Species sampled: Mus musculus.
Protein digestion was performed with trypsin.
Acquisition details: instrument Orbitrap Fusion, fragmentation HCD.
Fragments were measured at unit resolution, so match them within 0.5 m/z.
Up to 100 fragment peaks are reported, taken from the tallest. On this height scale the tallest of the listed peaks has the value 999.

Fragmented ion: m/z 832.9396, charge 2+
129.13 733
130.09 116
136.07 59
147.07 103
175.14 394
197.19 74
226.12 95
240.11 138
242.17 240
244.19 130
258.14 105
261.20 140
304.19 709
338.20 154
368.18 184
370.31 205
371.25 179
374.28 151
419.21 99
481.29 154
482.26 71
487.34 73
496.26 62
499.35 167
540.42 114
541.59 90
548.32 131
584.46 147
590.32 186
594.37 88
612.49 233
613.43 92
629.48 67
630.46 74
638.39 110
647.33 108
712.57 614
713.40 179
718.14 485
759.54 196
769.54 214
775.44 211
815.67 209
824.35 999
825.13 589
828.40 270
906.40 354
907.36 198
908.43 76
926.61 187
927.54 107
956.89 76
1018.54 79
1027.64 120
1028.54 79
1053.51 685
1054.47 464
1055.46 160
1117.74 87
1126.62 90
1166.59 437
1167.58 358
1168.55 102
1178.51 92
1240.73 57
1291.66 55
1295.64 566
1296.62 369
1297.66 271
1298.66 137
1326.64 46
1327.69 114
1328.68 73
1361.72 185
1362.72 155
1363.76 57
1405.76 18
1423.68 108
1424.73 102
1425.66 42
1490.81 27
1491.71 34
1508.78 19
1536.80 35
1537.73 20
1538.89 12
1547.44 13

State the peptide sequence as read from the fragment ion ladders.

The neutral mass calculated from the precursor m/z 832.9396 and charge 2+ is 1663.865 Da.

Start at 19.018 (water plus a proton) and follow the y series from the C-terminus:
y1 175.14: +156.12 = R
y2 304.19: +129.05 = E
y3 419.21: +115.02 = D
y4 548.32: +129.11 = E
y5 647.33: +99.01 = V
y6 775.44: +128.11 = K/Q
y7 906.40: +130.96 = M
y8 1053.51: +147.11 = F
y9 1166.59: +113.08 = L/I
y10 1295.64: +129.05 = E
y11 1423.68: +128.04 = K/Q
y12 1536.80: +113.12 = L/I
Delta (MH+ - last y): 128.07 = K/Q

b series, reading in from the N-terminus, initial value a proton (1.007):
b2 242.17: +241.16 = a gap consistent with K/Q + L/I
b3 370.31: +128.14 = K/Q
b4 499.35: +129.04 = E
b5 612.49: +113.14 = L/I
b6 759.54: +147.05 = F
b8 1018.54: +259.00 = a gap consistent with C + R, or K/Q + M
b9 1117.74: +99.20 = V
b11 1361.72: +243.98 = a gap consistent with D + E, or F + P, or L/I + M, or M(+15.99) + P
b12 1490.81: +129.09 = E
Gap from the last b ion to MH+ - H2O: 156.05 = R

The matching peptide is KLKEIFMQVEDER; 1663.860 Da is its calculated mass. The steps do not tell L from I or K from Q, so the letters chosen there are not shown by the ladders.

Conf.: firm
Peak assignments: [(824.35, "p-18^2"), (304.19, "y2"), (1053.51, "y8"), (712.57, "y11^2"), (1295.64, "y10"), (1054.47, "y8 isotope"), (1166.59, "y9"), (175.14, "y1"), (1296.62, "y10 isotope"), (1167.58, "y9 isotope"), (906.40, "y7"), (242.17, "b2"), (612.49, "b5"), (775.44, "y6"), (370.31, "b3"), (907.36, "y7 isotope"), (759.54, "b6"), (1361.72, "b11"), (499.35, "b4"), (1362.72, "b11 isotope"), (481.29, "b4-18"), (584.46, "a5"), (548.32, "y4"), (647.33, "y5"), (1423.68, "y11"), (1424.73, "y11 isotope"), (419.21, "y3"), (613.43, "b5 isotope"), (594.37, "b5-18"), (1117.74, "b9"), (1018.54, "b8"), (630.46, "y5-17"), (1536.80, "y12"), (1490.81, "b12"), (1537.73, "y12 isotope"), (1405.76, "y11-18")]